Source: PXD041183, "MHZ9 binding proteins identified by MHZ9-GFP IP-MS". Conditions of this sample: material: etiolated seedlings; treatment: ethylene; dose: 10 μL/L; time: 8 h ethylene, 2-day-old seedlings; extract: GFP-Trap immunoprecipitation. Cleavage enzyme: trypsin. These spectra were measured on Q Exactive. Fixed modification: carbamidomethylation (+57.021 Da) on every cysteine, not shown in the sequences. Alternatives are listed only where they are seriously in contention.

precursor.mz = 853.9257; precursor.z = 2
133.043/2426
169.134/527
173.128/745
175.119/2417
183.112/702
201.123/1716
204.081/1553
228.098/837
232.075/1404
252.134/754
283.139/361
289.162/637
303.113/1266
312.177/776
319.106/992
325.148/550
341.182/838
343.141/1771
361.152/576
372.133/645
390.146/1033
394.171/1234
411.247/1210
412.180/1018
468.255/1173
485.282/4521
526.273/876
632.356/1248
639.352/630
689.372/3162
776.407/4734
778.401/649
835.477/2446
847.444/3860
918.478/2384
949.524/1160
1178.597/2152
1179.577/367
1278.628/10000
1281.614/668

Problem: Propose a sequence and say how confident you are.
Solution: EVNSVNDNPVIDVHR, 99%

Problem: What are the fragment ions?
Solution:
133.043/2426 unknown
169.134/527 unknown
173.128/745 unknown
175.119/2417 y1
183.112/702 unknown
201.123/1716 a2
204.081/1553 unknown
228.098/837 unknown
232.075/1404 unknown
252.134/754 unknown
283.139/361 unknown
289.162/637 unknown
303.113/1266 unknown
312.177/776 y2
319.106/992 unknown
325.148/550 b3-H2O
341.182/838 unknown
343.141/1771 unknown
361.152/576 unknown
372.133/645 unknown
390.146/1033 unknown
394.171/1234 unknown
411.247/1210 y3
412.180/1018 b4-H2O
468.255/1173 unknown
485.282/4521 unknown
526.273/876 y4
632.356/1248 unknown
639.352/630 y5
689.372/3162 unknown
776.407/4734 unknown
778.401/649 unknown
835.477/2446 y7
847.444/3860 unknown
918.478/2384 unknown
949.524/1160 y8
1178.597/2152 y10
1179.577/367 unknown
1278.628/10000 unknown
1281.614/668 unknown

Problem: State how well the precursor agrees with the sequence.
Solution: The error is -0.9 ppm, given a calculated m/z of 853.9265.

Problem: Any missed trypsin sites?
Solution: No, none.

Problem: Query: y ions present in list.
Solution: y1, y2, y3, y4, y5, y7, y8 and y10.

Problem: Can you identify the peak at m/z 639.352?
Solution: m/z 639.352 is labelled y5, which refers to the last 5 residues (IDVHR), charge 1+.